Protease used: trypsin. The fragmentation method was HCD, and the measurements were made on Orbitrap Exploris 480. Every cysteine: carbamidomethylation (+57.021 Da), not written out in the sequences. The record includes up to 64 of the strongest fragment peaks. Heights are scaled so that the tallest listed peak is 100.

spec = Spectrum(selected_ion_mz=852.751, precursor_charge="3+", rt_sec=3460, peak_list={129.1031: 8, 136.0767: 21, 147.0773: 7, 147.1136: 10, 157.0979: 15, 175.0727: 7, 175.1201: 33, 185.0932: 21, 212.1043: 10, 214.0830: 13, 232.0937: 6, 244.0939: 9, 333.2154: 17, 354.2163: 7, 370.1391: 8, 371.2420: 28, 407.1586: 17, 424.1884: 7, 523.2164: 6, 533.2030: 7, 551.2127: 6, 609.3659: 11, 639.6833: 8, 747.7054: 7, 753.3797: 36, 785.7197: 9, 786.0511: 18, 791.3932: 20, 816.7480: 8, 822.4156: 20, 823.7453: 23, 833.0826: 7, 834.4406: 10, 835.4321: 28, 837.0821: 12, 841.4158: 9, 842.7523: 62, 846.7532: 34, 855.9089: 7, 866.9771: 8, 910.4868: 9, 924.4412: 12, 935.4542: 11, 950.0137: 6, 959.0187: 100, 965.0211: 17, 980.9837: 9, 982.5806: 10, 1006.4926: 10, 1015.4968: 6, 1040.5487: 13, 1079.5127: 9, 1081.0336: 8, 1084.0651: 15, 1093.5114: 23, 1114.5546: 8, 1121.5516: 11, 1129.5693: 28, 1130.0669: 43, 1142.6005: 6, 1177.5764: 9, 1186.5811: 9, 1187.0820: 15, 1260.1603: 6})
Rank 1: SPNPSLLHLCGSLAQLACVEPVR plus a calcium ion in place of two protons (+37.947 Da), site not determined
Estimated confidence: low
What each peak is: 1130.0669 [y20^2 isotope], 753.3797 [y20^3], 846.7532 [parent-18^3], 175.1201 [y1], 1129.5693 [y20^2], 371.2420 [y3], 1093.5114 [b20^2], 823.7453 [y22^3], 185.0932 [b2], 791.3932 [y21^3], 157.0979 [a2], 1187.0820 [y21^2 isotope], 924.4412 [y16^2], 980.9837 [y17^2], 1186.5811 [y21^2], 1177.5764 [y21-18^2], 1081.0336 [y19^2], 354.2163 [y3-17], 855.9089 [y15^2]